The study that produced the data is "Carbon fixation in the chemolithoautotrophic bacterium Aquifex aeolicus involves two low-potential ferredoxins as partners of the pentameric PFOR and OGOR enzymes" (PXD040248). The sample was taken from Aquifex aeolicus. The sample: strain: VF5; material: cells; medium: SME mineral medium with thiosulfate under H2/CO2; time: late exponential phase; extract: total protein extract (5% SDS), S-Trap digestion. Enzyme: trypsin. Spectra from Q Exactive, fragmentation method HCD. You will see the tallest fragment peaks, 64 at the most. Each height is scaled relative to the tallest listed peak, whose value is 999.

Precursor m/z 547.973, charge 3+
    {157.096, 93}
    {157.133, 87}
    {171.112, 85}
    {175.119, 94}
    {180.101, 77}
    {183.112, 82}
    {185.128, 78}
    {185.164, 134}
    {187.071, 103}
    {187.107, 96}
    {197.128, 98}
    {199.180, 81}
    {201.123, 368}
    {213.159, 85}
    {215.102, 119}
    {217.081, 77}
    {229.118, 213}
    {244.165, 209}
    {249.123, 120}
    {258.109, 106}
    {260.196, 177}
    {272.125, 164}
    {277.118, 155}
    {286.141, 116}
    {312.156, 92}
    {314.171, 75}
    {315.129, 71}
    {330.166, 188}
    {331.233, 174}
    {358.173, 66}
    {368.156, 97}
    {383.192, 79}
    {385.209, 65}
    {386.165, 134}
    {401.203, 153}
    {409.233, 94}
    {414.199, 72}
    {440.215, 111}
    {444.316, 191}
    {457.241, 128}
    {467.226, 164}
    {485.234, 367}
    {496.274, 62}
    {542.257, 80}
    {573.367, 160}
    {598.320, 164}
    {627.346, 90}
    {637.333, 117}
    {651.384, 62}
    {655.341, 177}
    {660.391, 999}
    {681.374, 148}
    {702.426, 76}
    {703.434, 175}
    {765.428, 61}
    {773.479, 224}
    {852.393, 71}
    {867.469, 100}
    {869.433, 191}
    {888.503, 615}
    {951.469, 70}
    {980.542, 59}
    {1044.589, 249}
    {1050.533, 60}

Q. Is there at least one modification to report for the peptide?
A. Modifications to report: none.

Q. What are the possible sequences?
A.
1. AGAGEVIGVDISELALK: high, 99%

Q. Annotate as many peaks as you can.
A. 660.391 y6, 888.503 y8, 201.123 int(IS), 485.234 b6, 1044.589 y10, 773.479 y7, 229.118 int(EV), 869.433 b10, 444.316 y4, 330.166 int(ISE), 260.196 y2, 655.341 b8, 331.233 y3, 272.125 int(GVD), 598.320 b7, 467.226 b6-H2O, 573.367 y5, 401.203 int(SELA), 386.165 b5, 185.164 int(VI-CO), 457.241 a6, 215.102 int(VD), 637.333 b8-H2O, 286.141 int(GEV), 258.109 int(AGE), 187.071 int(GE), 368.156 b5-H2O, 187.107 int(VD-CO), 157.096 int(GV), 312.156 int(ISE-H2O), 627.346 a8, 157.133 int(LA-CO), 213.159 int(VI), 171.112 int(IG), 183.112 int(IS-H2O), 185.128 int(LA), 217.081 int(SE), 314.171 int(ELA), 315.129 int(GAGE), 358.173 a5, 385.209 int(IGVD)